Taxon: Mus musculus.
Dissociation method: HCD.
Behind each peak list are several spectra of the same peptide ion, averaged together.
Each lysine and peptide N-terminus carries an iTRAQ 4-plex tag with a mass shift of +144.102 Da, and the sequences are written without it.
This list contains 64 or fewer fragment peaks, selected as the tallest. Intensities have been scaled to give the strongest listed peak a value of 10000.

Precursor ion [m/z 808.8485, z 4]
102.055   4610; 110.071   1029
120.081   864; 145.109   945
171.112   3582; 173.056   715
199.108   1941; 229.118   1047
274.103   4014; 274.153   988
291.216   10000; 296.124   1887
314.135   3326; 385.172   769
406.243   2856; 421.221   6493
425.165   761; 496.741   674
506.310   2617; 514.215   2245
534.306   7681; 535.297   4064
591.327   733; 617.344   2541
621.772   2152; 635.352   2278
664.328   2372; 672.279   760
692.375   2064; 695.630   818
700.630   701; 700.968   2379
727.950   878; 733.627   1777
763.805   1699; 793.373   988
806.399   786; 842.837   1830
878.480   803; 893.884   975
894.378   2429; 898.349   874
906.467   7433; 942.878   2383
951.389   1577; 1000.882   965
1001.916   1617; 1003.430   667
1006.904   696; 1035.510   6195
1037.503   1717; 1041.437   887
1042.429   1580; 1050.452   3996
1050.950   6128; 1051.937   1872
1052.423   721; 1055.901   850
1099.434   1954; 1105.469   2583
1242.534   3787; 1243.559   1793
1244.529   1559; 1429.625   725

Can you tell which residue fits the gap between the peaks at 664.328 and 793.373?
The interval measures 129.045 and matches glutamate (E), residue mass 129.043.

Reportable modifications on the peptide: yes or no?
Yes, the peptide bears phosphorylation on S18.

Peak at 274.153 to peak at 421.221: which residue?
The residue mass of phenylalanine (F) is 147.068, which matches the gap of 147.068.

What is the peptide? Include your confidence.
EFITGDVEPTDAESAWHS[+79.9663]ENEEEDK
Match confidence: confident

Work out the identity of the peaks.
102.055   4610 Imm-E; 110.071   1029 Imm-H
120.081   864 Imm-F; 145.109   945 tag ion
171.112   3582 internal-PT-CO; 173.056   715 internal-GD
199.108   1941 internal-PT; 229.118   1047 internal-VE
274.103   4014 internal-TGD; 274.153   988 b1
291.216   10000 y1; 296.124   1887 internal-PTD-H2O
314.135   3326 internal-PTD; 385.172   769 internal-PTDA
406.243   2856 y2; 421.221   6493 b2
425.165   761 unassigned; 496.741   674 unassigned
506.310   2617 a3; 514.215   2245 internal-PTDAE
534.306   7681 b3; 535.297   4064 unassigned
591.327   733 unassigned; 617.344   2541 b4-H2O
621.772   2152 y9-H3PO4++; 635.352   2278 b4
664.328   2372 y4; 672.279   760 unassigned
692.375   2064 b5; 695.630   818 unassigned
700.630   701 unassigned; 700.968   2379 unassigned
727.950   878 unassigned; 733.627   1777 unassigned
763.805   1699 y10++; 793.373   988 y5
806.399   786 unassigned; 842.837   1830 y12++
878.480   803 a7; 893.884   975 y14-H3PO4++
894.378   2429 unassigned; 898.349   874 y13-H2O++
906.467   7433 b7; 942.878   2383 y14++
951.389   1577 y15-H3PO4++; 1000.882   965 unassigned
1001.916   1617 y16-H3PO4++; 1003.430   667 unassigned
1006.904   696 unassigned; 1035.510   6195 b8
1037.503   1717 unassigned; 1041.437   887 unassigned
1042.429   1580 unassigned; 1050.452   3996 y17-H3PO4++
1050.950   6128 y17-H3PO4++ 13C; 1051.937   1872 unassigned
1052.423   721 unassigned; 1055.901   850 unassigned
1099.434   1954 y17++; 1105.469   2583 y8-H3PO4
1242.534   3787 y9-H3PO4; 1243.559   1793 unassigned
1244.529   1559 unassigned; 1429.625   725 unassigned

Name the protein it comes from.
Nucleosome assembly protein 1-like 4 (Nap1l4, Q78ZA7), residues 108 to 132.